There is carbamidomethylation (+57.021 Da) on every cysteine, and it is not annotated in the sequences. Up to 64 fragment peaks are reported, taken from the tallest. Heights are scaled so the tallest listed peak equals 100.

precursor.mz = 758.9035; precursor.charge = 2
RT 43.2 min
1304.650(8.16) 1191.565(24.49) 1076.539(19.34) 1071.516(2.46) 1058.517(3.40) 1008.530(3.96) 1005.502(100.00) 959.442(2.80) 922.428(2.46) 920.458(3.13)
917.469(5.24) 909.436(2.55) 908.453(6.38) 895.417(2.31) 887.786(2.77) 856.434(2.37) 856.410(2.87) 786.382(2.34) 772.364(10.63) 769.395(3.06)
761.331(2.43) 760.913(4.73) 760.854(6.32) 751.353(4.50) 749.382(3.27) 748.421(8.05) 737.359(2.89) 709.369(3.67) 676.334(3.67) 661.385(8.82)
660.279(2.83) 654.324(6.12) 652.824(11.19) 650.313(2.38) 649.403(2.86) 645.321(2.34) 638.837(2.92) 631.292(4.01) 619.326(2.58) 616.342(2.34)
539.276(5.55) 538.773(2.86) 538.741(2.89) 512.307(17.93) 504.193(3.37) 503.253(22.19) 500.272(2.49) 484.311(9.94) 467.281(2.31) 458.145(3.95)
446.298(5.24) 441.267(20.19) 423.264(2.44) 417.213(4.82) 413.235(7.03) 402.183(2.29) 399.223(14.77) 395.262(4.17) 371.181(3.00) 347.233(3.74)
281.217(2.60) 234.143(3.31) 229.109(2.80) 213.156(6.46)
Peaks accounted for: 213.156 (b2), 234.143 (y2), 347.233 (y3), 413.235 (int LLDA), 423.264 (b4-H2O), 441.267 (b4), 446.298 (y4), 484.311 (a5), 503.253 (y10++), 512.307 (b5), 538.773 (y11++), 652.824 (y13++), 661.385 (y7), 709.369 (y14++), 748.421 (y8), 769.395 (b7), 856.434 (b8), 895.417 (b9-H2O), 908.453 (y9), 1005.502 (y10), 1058.517 (y11-H2O), 1071.516 (b11), 1076.539 (y11), 1191.565 (y12), 1304.650 (y13)
Proposed sequence: VLLDAPCSGTGVISK
Est. probability: 0.99
Mods: only the fixed ones; Calculated monoisotopic mass: 1515.7967 Da; Precursor mass error: -2.8 ppm; Bond coverage: 11 of 14; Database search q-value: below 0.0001; Neutral mass: 1515.792 Da; Residues the ladder does not order: G9-G11, S14-K15

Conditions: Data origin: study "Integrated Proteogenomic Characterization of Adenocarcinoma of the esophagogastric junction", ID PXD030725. organism=Homo sapiens. Sample details: material: esophagogastric junction tissue. Enzyme: trypsin. Measurements were performed with autoflex as the instrument.